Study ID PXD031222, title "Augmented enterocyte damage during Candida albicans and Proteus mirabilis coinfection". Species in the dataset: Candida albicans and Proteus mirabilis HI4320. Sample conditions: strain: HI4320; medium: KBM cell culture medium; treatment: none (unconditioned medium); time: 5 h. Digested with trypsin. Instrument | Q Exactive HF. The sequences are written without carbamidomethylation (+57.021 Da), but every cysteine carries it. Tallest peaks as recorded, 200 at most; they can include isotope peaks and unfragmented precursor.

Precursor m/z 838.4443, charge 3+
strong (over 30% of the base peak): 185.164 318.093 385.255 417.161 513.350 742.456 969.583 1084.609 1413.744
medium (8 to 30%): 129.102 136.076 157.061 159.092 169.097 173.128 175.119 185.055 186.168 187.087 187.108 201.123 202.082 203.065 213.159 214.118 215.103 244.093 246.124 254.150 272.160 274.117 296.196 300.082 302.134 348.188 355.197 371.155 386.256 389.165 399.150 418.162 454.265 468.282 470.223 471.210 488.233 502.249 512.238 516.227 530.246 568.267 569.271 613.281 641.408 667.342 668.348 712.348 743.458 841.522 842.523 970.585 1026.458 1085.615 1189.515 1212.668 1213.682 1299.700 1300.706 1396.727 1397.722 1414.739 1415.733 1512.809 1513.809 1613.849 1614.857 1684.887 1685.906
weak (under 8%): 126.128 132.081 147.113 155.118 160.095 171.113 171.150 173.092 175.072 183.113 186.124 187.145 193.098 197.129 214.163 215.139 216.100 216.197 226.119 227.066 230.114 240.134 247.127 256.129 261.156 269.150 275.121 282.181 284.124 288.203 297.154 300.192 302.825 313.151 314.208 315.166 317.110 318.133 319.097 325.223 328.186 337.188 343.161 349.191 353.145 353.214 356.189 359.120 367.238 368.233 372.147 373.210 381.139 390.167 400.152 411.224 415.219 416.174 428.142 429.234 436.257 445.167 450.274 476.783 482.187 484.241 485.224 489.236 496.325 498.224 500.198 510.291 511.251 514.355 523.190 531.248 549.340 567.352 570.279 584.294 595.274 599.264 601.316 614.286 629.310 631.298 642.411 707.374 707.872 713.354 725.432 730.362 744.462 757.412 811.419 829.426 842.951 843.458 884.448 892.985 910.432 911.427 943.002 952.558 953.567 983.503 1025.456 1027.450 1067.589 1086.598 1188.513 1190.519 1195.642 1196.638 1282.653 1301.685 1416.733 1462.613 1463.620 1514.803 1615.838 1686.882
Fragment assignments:
y1 +R	175.119
y2 +L	288.203
y3 +P	385.255
y4 +K	513.350
y5 +Q	641.408
y6 +T	742.456
y7 +V	841.522
y8 +Q	969.583
y9 +D	1084.609
y10 +Q	1212.668
y11 +S	1299.700
y12 +N	1413.744
y12++	707.374
y13 +V	1512.809
y14 +T	1613.849
y15 +A	1684.887
y15++	842.951
y17++ +TV	943.002
b2 +VN(deam)	215.103
b3 +S	302.134
b4 +D	417.161
b5 +V	516.227
b6 +L	629.310
b7 +T	730.362
b8 +V	829.426
y3-NH3	368.233
y4-NH3	496.325
y6-NH3	725.432
y8-NH3	952.558
y8-NH3++	476.783
y9-NH3	1067.589
y10-NH3	1195.642
y12-NH3	1396.727
b3-H2O	284.124
b4-H2O	399.150
b7-H2O	712.348
b8-H2O	811.419
b10-H2O	983.503
a2	187.108
a4	389.165
a5	488.233
a6	601.316
int VA	171.113
int AT	173.092
int TV-CO	173.128
int N(deam)S-CO	175.072
int TV-H2O	183.113
int N(deam)S-H2O	185.055
int VL-CO	185.164
int VN-CO	186.124
int LT-CO	187.145
int LT-H2O	197.129
int TV	201.123
int NS	202.082
int N(deam)S	203.065
int VL	213.159
int VN	214.118
int LT	215.139
int TQ	230.114
int QD	244.093
int TVA-H2O	254.150
int TVA	272.160
int VLT-H2O	296.196
int TVN-H2O	297.154
int N(deam)SD-H2O	300.082
int VLT	314.208
int TVN	315.166
int N(deam)SD	318.093
int DVL	328.186
int DQV	343.161
int QDQ	372.147
int TVAT	373.210
int SDVL	415.219
int DVLT	429.234
int NSQD	445.167
int VL-CO iso1	186.168
int VL iso1	214.163
int N(deam)SD iso1	319.097
y3 iso1	386.256
a4 iso1	390.167
b4-H2O iso1	400.152
b4 iso1	418.162
a5 iso1	489.236
y4 iso1	514.355
y5 iso1	642.411
y12++ iso1	707.872
b7-H2O iso1	713.354
y6 iso1	743.458
y6 iso2	744.462
y7 iso1	842.523
y15++ iso1	843.458
y8-NH3 iso1	953.567
y8 iso1	970.585
y9 iso1	1085.615
y10-NH3 iso1	1196.638
y10 iso1	1213.682
y11 iso1	1300.706
y12-NH3 iso1	1397.722
y12 iso1	1414.739
y12 iso2	1415.733
y12 iso3	1416.733
y13 iso1	1513.809
y13 iso2	1514.803
y14 iso1	1614.857
Peptide candidates:
- VN(deam)SDVLTVATVNSQDQVTQKPLR	probable
Calculated monoisotopic mass: 2512.3133 Da; Cleavages seen: 21 of 22; From protein: DNA-binding protein Fis (fis, B4EX21); Observed mass: 2512.311 Da